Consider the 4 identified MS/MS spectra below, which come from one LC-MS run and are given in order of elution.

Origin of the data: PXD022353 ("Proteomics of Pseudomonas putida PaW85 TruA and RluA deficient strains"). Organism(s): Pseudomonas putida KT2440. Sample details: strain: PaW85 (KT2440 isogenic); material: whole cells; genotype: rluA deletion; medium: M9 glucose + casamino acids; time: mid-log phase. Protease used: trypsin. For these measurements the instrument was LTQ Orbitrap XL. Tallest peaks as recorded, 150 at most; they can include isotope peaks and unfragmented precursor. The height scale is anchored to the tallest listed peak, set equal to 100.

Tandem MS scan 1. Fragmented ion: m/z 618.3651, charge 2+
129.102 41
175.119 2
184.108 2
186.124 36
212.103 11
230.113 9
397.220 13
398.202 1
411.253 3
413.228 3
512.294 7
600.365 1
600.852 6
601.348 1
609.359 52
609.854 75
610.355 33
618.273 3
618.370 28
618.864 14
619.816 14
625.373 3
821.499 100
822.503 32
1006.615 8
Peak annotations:
175.119,y1 +R
413.228,y3 +HT
512.294,y4 +V
625.373,y5 +I
821.499,y7 +PV
411.253,y7^2
1006.615,y9 +GK
230.113,b2 +QT
212.103,b2-H2O
397.220,b4-H2O
398.202,b4-NH3
609.359,parent-H2O^2
609.854,parent-NH3^2
186.124,GK internal
610.355,parent-NH3^2 13C
822.503,y7 13C
Possible sequences:
1. QTGKPVIVHTR	very high
Calculated mass: 1234.7146 Da
Backbone bonds with an ion: 6 of 10
Precursor neutral mass: 1234.716 Da
Order not fixed by the main ion series: Q1-T2, G3-K4, P5-V6, H9-T10

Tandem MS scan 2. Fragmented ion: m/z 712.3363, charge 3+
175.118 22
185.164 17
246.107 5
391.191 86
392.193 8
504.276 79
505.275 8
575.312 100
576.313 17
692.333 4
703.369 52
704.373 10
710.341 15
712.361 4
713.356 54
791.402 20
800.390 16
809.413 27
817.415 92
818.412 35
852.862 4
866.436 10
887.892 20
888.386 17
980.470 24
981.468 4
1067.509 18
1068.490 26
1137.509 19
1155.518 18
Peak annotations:
175.118,y1 +R
391.191,y3 +SE
504.276,y4 +L
575.312,y5 +A
703.369,y6 +Q
817.415,y7 +N
980.470,y8 +Y
1067.509,y9 +S
710.341,b7
809.413,b8 +V
866.436,b9 +G
1068.490,b11 +SD
1155.518,b12 +S
800.390,y7-NH3
692.333,b7-H2O
791.402,b8-H2O
1137.509,b12-H2O
185.164,a2
392.193,y3 13C
505.275,y4 13C
576.313,y5 13C
704.373,y6 13C
818.412,y7 13C
981.468,y8 13C
Possible sequences:
1. VIGHTDSVGSDSYNQALSER	very high
Calculated mass: 2133.9927 Da
Backbone bonds with an ion: 11 of 19
Precursor neutral mass: 2133.987 Da
Order not fixed by the main ion series: V1-S7, S10-D11, S18-E19

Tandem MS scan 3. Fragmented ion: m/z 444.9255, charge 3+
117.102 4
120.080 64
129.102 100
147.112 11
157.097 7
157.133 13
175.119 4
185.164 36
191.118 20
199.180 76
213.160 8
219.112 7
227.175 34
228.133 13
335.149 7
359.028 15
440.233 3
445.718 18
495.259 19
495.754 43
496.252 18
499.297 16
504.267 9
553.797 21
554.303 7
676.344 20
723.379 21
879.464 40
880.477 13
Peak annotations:
147.112,y1 +K
723.379,y6
879.464,y8 +GV
440.233,y8^2
504.267,y9^2 +Q
553.797,y10^2 +V
227.175,b2 +LL
129.102,y1-H2O
495.259,y9-H2O^2
495.754,y9-NH3^2
199.180,a2
157.097,GV internal
185.164,LV-CO internal
213.160,LV internal
228.133,VQ internal
120.080,F immonium
496.252,y9-NH3^2 13C
554.303,y10^2 13C
Possible sequences:
1. LLVQGVGTRFDK	high
Calculated mass: 1331.7561 Da
Backbone bonds with an ion: 5 of 11
Precursor neutral mass: 1331.755 Da
Order not fixed by the main ion series: G5-V6, G7-D11

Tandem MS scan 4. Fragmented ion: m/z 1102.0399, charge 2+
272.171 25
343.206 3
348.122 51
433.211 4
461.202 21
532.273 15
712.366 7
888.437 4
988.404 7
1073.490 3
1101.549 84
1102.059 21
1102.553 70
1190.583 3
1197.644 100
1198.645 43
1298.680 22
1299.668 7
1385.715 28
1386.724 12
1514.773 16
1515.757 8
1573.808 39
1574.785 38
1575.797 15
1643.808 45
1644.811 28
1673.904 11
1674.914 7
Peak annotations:
532.273,y5
888.437,y8 +NEL
1197.644,y11 +PVL
1298.680,y12 +T
1385.715,y13 +S
1514.773,y14 +E
1643.808,y15 +E
348.122,b3 +TMD
461.202,b4 +L
433.211,a4
1198.645,y11 13C
1386.724,y13 13C
1644.811,y15 13C
Possible sequences:
1. TMDLVEESTPVLNELANEAK	high
Calculated mass: 2202.0726 Da
Backbone bonds with an ion: 9 of 19
Precursor neutral mass: 2202.065 Da
Order not fixed by the main ion series: T1-D3, P10-L12, N13-L15, A16-K20